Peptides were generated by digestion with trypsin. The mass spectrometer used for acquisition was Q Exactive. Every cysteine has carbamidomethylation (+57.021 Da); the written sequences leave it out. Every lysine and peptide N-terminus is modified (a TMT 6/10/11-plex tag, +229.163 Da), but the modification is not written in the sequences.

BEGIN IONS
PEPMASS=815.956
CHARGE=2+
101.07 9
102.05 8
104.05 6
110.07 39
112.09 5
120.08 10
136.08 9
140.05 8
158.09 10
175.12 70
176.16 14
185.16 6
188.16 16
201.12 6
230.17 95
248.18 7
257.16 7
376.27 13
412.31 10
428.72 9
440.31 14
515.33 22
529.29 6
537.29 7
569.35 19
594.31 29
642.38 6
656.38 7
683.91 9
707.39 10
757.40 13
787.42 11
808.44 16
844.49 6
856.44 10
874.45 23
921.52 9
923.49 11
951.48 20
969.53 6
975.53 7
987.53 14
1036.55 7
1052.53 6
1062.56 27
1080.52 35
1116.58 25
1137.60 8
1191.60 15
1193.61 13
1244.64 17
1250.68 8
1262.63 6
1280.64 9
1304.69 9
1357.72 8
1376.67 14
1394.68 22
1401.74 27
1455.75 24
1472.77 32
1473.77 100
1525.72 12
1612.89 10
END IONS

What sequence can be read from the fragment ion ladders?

The precursor at m/z 815.956 with charge 2+ has a neutral mass of 1629.897 Da.

y ladder as read from the C-terminus, with water plus a proton (19.018) as the base:
y1 175.12: +156.10 = R
y? 515.33: +340.21 = a gap, not read here
y? 844.49: +329.16 = a gap, not read here
y? 975.53: +131.04 = M
y? 1062.56: +87.03 = S
y? 1191.60: +129.04 = E
y? 1304.69: +113.09 = L/I
MH+ minus the last y ion: 326.21 = P with the terminal +229.16

b series | from N-terminus | start H+ (1.007):
b2 440.31: +439.30 = a mass that would fit L/I + P, after taking off the terminal +229.16
b3 569.35: +129.04 = E
b4 656.38: +87.03 = S
b5 787.42: +131.04 = M
b6 874.45: +87.03 = S
b7 987.53: +113.08 = L/I
b8 1116.58: +129.05 = E
b9 1244.64: +128.06 = Q
b10 1357.72: +113.08 = L/I
(MH+ - H2O) less the final b ion: 255.17 = a mass that would fit R + V

b 1357.72 plus y 175.12 differs from the neutral mass plus two protons by 99.07 = V

PLESMSIEQLVR is the matched peptide, and its calculated mass is 1629.896 Da. The masses do not tell L from I, so that choice is not read from the ladders.

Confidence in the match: confident
Labelled peaks:
* 230.17 = whole tag
* 175.12 = y1
* 1062.56 = y9
* 1116.58 = b8
* 874.45 = b6
* 515.33 = y4
* 569.35 = b3
* 1244.64 = b9
* 1191.60 = y10
* 987.53 = b7
* 440.31 = b2
* 787.42 = b5
* 856.44 = b6-H2O
* 412.31 = a2
* 158.09 = y1-NH3
* 1304.69 = y11
* 101.07 = Q immonium
* 1357.72 = b10
* 102.05 = E immonium
* 656.38 = b4
* 975.53 = y8
* 257.16 = y2-NH3
* 104.05 = M immonium
* 844.49 = y7
* 969.53 = b7-H2O
* 112.09 = R-NH3 immonium